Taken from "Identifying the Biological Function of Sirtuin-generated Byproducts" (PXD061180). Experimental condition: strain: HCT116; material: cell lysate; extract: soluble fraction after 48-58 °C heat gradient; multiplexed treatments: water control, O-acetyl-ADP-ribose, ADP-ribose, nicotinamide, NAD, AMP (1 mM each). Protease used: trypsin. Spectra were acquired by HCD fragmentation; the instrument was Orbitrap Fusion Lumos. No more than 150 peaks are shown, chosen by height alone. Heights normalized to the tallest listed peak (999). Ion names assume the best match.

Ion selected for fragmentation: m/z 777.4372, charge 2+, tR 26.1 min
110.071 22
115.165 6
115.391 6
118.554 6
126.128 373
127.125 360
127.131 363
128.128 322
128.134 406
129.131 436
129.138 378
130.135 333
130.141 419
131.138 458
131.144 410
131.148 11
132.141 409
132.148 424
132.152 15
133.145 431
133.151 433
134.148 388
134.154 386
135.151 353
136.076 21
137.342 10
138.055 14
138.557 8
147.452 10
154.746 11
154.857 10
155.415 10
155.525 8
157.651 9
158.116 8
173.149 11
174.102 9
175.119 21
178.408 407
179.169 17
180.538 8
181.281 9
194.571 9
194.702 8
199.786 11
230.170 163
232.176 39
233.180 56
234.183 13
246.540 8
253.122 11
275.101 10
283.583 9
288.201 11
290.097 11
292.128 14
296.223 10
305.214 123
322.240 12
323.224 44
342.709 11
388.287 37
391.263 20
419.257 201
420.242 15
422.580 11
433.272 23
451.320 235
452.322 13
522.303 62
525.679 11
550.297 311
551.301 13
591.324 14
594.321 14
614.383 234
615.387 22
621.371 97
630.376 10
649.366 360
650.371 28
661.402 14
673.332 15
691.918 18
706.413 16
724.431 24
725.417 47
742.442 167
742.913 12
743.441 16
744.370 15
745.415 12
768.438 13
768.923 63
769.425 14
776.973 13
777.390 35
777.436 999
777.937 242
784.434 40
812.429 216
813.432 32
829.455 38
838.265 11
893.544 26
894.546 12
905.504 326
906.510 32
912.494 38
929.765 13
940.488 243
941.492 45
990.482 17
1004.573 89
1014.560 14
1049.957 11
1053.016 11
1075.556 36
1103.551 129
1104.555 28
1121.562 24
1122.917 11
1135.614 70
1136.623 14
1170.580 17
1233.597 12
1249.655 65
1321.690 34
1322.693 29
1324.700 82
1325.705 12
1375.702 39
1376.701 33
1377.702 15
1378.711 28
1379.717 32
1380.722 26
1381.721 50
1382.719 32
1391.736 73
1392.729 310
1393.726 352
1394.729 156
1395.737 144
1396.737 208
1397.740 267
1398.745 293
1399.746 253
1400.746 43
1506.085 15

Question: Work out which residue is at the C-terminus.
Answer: Lysine, written K.

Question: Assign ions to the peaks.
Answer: y1 451.320; y2 614.383; y3 742.442; y4 905.504; y5 1004.573; y6 1135.614; b1 419.257; b2 550.297; b3 649.366; b4 812.429; b5 940.488; b6 1103.551; y3-H2O 724.431; y3-NH3 725.417; a1 391.263; a2 522.303; a3 621.371; a4 784.434; a5 912.494; a6 1075.556; prec-H2O++ 768.438; prec-NH3++ 768.923; prec++ 777.436; internal-YQ 292.128; imm. Y 136.076; whole tag 305.214; tag reporter 126.128; tag reporter 127.125; tag reporter 127.131; tag reporter 128.128; tag reporter 128.134; tag reporter 129.131; tag reporter 129.138; tag reporter 130.135; tag reporter 130.141; tag reporter 131.138; tag reporter 131.144; tag reporter 131.148; tag reporter 132.141; tag reporter 132.148; tag reporter 132.152; tag reporter 133.145; tag reporter 133.151; tag reporter 134.148; tag reporter 134.154; tag reporter 135.151; y1 iso1 452.322; b2 iso1 551.301; y2 iso1 615.387; b3 iso1 650.371; y3 iso1 743.441; prec-NH3++ iso1 769.425; prec++ iso1 777.937; b4 iso1 813.432; y4 iso1 906.510; b5 iso1 941.492; b6 iso1 1104.555; y6 iso1 1136.623

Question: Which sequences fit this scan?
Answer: {"(+304.21)-NMVYQYK(+304.21)": 0.99}